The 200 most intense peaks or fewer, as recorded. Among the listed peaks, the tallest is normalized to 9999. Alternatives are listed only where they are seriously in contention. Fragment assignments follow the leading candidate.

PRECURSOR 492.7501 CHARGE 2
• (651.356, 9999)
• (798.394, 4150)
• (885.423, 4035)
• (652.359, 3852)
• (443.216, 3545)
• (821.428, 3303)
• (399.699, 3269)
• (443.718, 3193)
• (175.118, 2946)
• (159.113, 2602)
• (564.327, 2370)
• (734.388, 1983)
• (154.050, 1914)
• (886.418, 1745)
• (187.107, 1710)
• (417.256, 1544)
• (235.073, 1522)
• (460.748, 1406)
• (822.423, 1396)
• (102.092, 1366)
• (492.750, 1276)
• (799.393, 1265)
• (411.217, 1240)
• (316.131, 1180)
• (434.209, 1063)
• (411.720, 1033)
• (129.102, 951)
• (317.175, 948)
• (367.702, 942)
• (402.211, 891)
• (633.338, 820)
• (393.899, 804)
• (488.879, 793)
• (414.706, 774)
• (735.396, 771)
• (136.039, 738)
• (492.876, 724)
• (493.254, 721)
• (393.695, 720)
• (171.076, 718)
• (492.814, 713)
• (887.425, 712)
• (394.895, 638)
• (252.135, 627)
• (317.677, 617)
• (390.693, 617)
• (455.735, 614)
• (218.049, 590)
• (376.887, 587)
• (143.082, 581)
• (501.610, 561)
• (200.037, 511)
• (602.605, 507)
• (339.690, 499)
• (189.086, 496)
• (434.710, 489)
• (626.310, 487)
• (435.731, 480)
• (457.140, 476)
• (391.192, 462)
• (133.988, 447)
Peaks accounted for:
* 175.118 = y1 +R
* 417.256 = y2 +K[+114.0429]
* 564.327 = y3 +F
* 651.356 = y4 +S
* 798.394 = y5 +M[+15.9949]
* 399.699 = y5++
* 885.423 = y6 +S
* 443.216 = y6++
* 187.107 = b2 +VS
* 317.175 = y4-H2O++
* 734.388 = y5-CH4SO
* 367.702 = y5-CH4SO++
* 390.693 = y5-H2O++
* 821.428 = y6-CH4SO
* 411.217 = y6-CH4SO++
* 434.209 = y6-H2O++
* 316.131 = b3-H2O
* 159.113 = a2
* 460.748 = precursor-CH4SO++
* 492.750 = precursor++
* 235.073 = internal SM[+15.9949]
* 317.677 = y4-H2O++ iso1
* 391.192 = y5-H2O++ iso1
* 411.720 = y6-CH4SO++ iso1
* 434.710 = y6-H2O++ iso1
* 443.718 = y6++ iso1
* 493.254 = precursor++ iso1
* 652.359 = y4 iso1
* 735.396 = y5-CH4SO iso1
* 799.393 = y5 iso1
Top hit: VSM[+15.9949]SFK[+114.0429]R [very strong]
Monoisotopic mass: 983.4859 Da
Mass error: -0.2 ppm
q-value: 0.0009
Organism: Homo sapiens
Precursor neutral mass: 983.486 Da
Order not shown by the fragments: none

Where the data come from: Sample origin: Homo sapiens. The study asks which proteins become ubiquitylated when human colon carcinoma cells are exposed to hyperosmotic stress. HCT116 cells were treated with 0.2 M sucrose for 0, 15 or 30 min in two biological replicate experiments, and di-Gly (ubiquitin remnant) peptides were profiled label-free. Sample details: strain: HCT116; material: cells; health: colon carcinoma; treatment: untreated; dose: 0 M; time: 0 min; extract: di-Gly peptide enrichment of TUBE-captured ubiquitylated proteins. The enzyme used for digestion was trypsin. The measurements were made on Q Exactive.